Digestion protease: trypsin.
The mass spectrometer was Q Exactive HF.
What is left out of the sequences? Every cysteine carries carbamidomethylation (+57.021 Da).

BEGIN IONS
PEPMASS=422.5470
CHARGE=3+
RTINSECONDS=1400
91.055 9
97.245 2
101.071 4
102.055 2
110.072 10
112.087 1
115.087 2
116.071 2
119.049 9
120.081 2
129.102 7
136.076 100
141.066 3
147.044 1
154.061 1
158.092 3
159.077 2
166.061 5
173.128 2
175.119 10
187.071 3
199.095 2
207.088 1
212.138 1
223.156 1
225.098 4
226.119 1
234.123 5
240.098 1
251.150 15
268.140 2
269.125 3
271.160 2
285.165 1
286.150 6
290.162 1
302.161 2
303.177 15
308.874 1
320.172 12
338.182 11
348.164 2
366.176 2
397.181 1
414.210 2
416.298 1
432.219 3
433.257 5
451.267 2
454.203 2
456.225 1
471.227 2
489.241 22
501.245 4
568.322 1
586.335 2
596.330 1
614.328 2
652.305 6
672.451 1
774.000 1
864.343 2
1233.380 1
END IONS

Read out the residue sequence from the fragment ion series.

Precursor (3+) at m/z 422.5470: neutral mass 1264.619 Da.

y ladder (C-terminus first), start = water + proton (19.018):
y1 175.119: +156.101 = R
y2 303.177: +128.058 = Q
y3 432.219: +129.042 = E
y4 489.241: +57.022 = G
y5 652.305: +163.064 = Y
Remaining mass between the last y ion and MH+: 613.32 = a stretch that the mass alone does not identify

b ladder, starting at 1.007 for a proton, read from the N-terminus:
b2 251.150: +250.143 = possibly H + L/I
b3 338.182: +87.032 = S
b4 451.267: +113.085 = L/I
b5 614.328: +163.061 = Y

So far the sequence reads <gap 250.143>SLYYGEQR, with masses in place of the unread parts. Each L may be isoleucine.

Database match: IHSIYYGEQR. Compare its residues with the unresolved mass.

The gap of 250.143 is IH, calculated 250.143.
Total: 1264.620 Da calculated, 1264.619 Da from the precursor.

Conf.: confident
Peak labels:
136.076,imm. Y
489.241,y4
303.177,y2
251.150,b2
320.172,b3-H2O
338.182,b3
175.119,y1
110.072,imm. H
652.305,y5
286.150,y2-NH3
433.257,b4-H2O
101.071,imm. Q
225.098,HS internal
501.245,HSIY internal
432.219,y3
158.092,y1-NH3
187.071,GE internal
614.328,b5
586.335,a5
451.267,b4
102.055,imm. E
159.077,GE-CO internal
414.210,y3-H2O
471.227,y4-H2O
112.087,imm. R-NH3
223.156,a2
207.088,HS-H2O internal
285.165,y2-H2O